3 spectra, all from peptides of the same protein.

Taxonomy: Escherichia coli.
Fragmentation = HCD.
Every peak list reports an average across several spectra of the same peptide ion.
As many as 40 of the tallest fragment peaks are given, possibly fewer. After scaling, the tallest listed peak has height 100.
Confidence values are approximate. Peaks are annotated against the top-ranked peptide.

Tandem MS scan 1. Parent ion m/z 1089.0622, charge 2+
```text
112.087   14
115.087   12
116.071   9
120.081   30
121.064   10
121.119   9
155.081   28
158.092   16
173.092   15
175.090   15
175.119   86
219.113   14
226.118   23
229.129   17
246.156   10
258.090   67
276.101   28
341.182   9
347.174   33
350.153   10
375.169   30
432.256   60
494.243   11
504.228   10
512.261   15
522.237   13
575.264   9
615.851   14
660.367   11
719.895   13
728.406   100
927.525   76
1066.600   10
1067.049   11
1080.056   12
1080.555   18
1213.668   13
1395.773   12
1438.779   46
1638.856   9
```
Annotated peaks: 112.087 immonium R-NH3, 120.081 immonium F, 155.081 b2-H2O, 158.092 y1-NH3, 173.092 b2, 175.119 y1, 219.113 int(FA), 226.118 int(PQ), 229.129 y2-NH3, 246.156 y2, 258.090 b3-H2O, 276.101 b3, 347.174 a4, 350.153 int(CVF), 375.169 b4, 432.256 y4, 494.243 a5, 504.228 b5-H2O, 522.237 b5, 575.264 b6-H2O, 615.851 y11 2+, 660.367 y6, 719.895 y13-NH3 2+, 728.406 y13 2+, 927.525 y9, 1066.600 y10-NH3, 1080.056 precursor-H2O 2+, 1080.555 precursor-NH3 2+, 1213.668 y11-NH3, 1438.779 y13-NH3, 1638.856 y15-NH3
Possible sequences:
1. ATCVFAEPQFRPAVVESVAR: confident

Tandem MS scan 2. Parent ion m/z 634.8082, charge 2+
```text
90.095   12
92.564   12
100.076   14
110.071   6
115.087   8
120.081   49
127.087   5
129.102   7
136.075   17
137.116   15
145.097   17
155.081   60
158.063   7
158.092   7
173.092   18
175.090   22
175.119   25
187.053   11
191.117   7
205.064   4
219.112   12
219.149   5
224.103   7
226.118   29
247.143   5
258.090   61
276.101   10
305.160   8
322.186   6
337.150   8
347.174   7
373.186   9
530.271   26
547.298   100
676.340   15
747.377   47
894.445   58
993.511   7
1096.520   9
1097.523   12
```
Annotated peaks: 120.081 immonium F, 145.097 a2, 155.081 b2-H2O, 158.092 y1-NH3, 173.092 b2, 175.119 y1, 187.053 int(TC-H2O), 191.117 int(FA-CO), 205.064 int(TC), 219.112 int(FA), 219.149 int(VF-CO), 226.118 int(PQ), 247.143 int(VF), 258.090 b3-H2O, 276.101 b3, 305.160 y2-NH3, 322.186 y2, 373.186 int(PQF), 530.271 y4-NH3, 547.298 y4, 676.340 y5, 747.377 y6, 894.445 y7, 993.511 y8, 1096.520 y9, 1097.523 y9 isotope
Possible sequences:
1. ATCVFAEPQFR: confident

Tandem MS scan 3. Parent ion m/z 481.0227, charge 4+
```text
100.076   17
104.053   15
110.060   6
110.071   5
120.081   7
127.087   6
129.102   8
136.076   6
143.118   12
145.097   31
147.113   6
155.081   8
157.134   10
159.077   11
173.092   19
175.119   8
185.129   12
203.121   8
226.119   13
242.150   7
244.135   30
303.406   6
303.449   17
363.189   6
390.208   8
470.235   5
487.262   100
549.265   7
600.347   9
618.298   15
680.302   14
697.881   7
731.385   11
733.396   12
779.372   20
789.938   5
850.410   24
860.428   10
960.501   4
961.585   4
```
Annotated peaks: 104.053 immonium M, 110.071 immonium H, 145.097 a2, 155.081 b2-H2O, 157.134 int(AI-CO), 173.092 b2, 175.119 y1, 185.129 int(AI), 226.119 b3-H2O, 242.150 int(AVA), 390.208 y3, 470.235 y4-NH3, 487.262 y4, 618.298 y5, 697.881 y12 2+, 731.385 y6, 789.938 y14 2+, 860.428 y7
Possible sequences:
1. ATAVAIHGKLVELMPQSR: confident

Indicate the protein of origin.
High-affinity zinc uptake system protein ZnuA (znuA, P39172).

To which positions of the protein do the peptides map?
ATAVAIHGKLVELMPQSR (153-170), ATCVFAEPQFR (250-260), ATCVFAEPQFRPAVVESVAR (250-269).

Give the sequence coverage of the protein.
Covered residues: 38/310 (12%).